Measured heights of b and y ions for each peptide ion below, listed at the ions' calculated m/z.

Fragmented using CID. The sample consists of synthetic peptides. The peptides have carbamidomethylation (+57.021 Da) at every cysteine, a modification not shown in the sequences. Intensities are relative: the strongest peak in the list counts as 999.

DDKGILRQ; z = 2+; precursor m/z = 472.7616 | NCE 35
147.076	50	y1
231.061	20	b2
303.178	90	y2
357.735	619	y6²⁺
359.156	50	b3
399.727	150	b7²⁺
415.248	969	y7²⁺
416.178	390	b4
529.262	230	b5
586.367	999	y5
642.346	40	b6
714.462	30	y6
798.447	110	b7

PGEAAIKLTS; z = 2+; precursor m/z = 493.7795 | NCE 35
155.081	125	b2
207.098	237	y2
284.124	512	b3
320.182	50	y3
355.161	562	b4
390.734	125	b8²⁺
426.198	549	b5
441.258	712	b9²⁺
445.253	25	y9²⁺
448.277	712	y4
539.282	999	b6
561.361	587	y5
632.398	649	y6
667.377	262	b7
703.435	375	y7
780.461	437	b8
832.477	175	y8
881.509	187	b9
889.499	175	y9

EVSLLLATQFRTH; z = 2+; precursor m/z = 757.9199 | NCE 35
229.118	10	b2
257.124	60	y2
316.150	20	b3
395.204	20	y6²⁺
413.226	150	y3
429.234	80	b4
430.722	30	y7²⁺
487.264	30	y8²⁺
542.318	120	b5
543.806	100	y9²⁺
560.294	490	y4
600.348	90	y10²⁺
629.861	20	b11²⁺
643.864	340	y11²⁺
655.403	150	b6
680.385	90	b12²⁺
688.353	340	y5
693.399	110	y12²⁺
726.440	270	b7
789.400	729	y6
827.487	70	b8
860.437	999	y7
955.546	110	b9
973.521	839	y8
1086.605	230	y9
1102.614	60	b10
1199.690	10	y10
1258.715	210	b11
1286.722	50	y11
1359.763	240	b12

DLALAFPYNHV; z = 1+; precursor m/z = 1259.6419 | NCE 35
369.188	20	y3
484.277	80	b5
532.251	20	y4
629.304	999	y5
631.345	90	b6
728.398	20	b7
776.373	320	y6
847.410	200	y7
891.461	20	b8
960.494	150	y8
1005.504	30	b9
1031.531	100	y9
1142.563	509	b10
1144.615	260	y10

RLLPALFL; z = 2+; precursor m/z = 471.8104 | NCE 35
279.170	340	y2
332.729	40	b6²⁺
383.277	100	b3
392.254	40	y3
406.263	999	b7²⁺
463.292	450	y4
551.366	40	b5
560.344	90	y5
664.450	599	b6
811.519	310	b7

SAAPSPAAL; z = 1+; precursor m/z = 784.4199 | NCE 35
327.166	20	b4
371.229	410	y4
414.198	20	b5
458.261	20	y5
511.251	20	b6
555.314	999	y6
582.288	220	b7
626.351	440	y7
653.325	490	b8

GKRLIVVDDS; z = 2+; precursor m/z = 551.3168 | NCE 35
221.077	40	y2
334.234	30	b6²⁺
336.104	30	y3
342.225	20	b3
383.769	130	b7²⁺
435.172	70	y4
441.282	400	b8²⁺
455.309	30	b4
458.759	20	y8²⁺
498.795	999	b9²⁺
522.806	30	y9²⁺
534.241	110	y5
568.393	190	b5
647.325	10	y6
667.461	320	b6
760.409	40	y7
766.530	350	b7
881.557	90	b8
916.510	20	y8